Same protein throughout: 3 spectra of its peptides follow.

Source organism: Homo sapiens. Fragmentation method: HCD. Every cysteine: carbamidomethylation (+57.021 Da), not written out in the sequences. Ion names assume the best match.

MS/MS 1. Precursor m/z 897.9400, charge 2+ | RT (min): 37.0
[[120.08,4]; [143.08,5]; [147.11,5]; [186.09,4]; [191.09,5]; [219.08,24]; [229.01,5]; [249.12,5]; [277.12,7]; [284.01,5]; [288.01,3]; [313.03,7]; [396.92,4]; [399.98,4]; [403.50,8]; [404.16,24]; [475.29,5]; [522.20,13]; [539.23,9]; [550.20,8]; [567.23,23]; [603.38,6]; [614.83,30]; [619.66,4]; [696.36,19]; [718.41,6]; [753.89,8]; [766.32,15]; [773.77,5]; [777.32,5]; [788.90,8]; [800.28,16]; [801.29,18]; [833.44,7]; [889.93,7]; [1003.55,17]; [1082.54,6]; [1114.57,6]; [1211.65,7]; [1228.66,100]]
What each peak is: 147.11 (y1), 186.09 (AN internal), 191.09 (a2), 219.08 (b2), 404.16 (b4), 475.29 (y4), 539.23 (a5), 550.20 (b5-NH3), 567.23 (b5), 603.38 (y5), 614.83 (y11++), 696.36 (y12++), 718.41 (y6), 788.90 (y14++), 833.44 (y7), 1003.55 (y9), 1114.57 (y10-NH3), 1211.65 (y11-NH3), 1228.66 (y11)
Match: SMANYPQGLDDKTNIK
Estimated probability: 0.99
Lower-ranked matches: none close

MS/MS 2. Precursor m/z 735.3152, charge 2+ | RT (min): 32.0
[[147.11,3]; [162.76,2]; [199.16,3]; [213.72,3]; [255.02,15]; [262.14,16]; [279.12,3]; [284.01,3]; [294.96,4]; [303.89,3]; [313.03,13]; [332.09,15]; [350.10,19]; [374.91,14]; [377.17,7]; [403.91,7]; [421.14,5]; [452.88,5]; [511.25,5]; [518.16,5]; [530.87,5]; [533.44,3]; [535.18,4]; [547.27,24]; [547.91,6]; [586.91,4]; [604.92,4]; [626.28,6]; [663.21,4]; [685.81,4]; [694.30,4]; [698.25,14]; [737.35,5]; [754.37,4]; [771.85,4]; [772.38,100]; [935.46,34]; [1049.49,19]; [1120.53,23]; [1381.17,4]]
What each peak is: 147.11 (y1), 262.14 (y2), 332.09 (b3-H2O), 350.10 (b3), 377.17 (y3), 421.14 (b4), 511.25 (PQGLD internal), 518.16 (b5-NH3), 535.18 (b5), 547.27 (y5), 626.28 (PQGLDD internal), 698.25 (b6), 754.37 (y7-H2O), 772.38 (y7), 935.46 (y8), 1049.49 (y9), 1120.53 (y10)
Match: DSM(ox)ANYPQGLDDK
Estimated probability: 0.99
Lower-ranked matches: none close

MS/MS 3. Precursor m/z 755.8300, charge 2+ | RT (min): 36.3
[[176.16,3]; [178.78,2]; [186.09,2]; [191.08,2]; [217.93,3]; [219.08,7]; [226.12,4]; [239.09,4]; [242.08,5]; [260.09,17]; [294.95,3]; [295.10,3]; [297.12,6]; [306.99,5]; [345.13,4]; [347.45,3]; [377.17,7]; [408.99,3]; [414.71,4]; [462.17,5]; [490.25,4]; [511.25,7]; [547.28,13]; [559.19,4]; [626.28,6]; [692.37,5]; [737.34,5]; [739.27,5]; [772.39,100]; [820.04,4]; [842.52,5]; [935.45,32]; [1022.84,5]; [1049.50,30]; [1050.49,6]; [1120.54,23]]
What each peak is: 186.09 (AN internal), 191.08 (SM-CO internal), 219.08 (SM internal), 226.12 (PQ internal), 242.08 (b3-H2O), 260.09 (b3), 377.17 (y3), 462.17 (b5), 490.25 (y4), 511.25 (PQGLD internal), 547.28 (y5), 559.19 (b6-NH3), 626.28 (y11++), 739.27 (b7), 772.39 (y7), 935.45 (y8), 1049.50 (y9), 1120.54 (y10)
Match: GDSMANYPQGLDDK
Estimated probability: 0.99
Lower-ranked matches: none close

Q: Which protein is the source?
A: Neuritin (NRN1, Q9NPD7).

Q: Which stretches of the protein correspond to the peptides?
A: GDSMANYPQGLDDK (46-59), DSMANYPQGLDDK (47-59), SMANYPQGLDDKTNIK (48-63).

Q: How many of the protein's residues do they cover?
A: The peptides include 18 of the 142 residues of the protein (13%).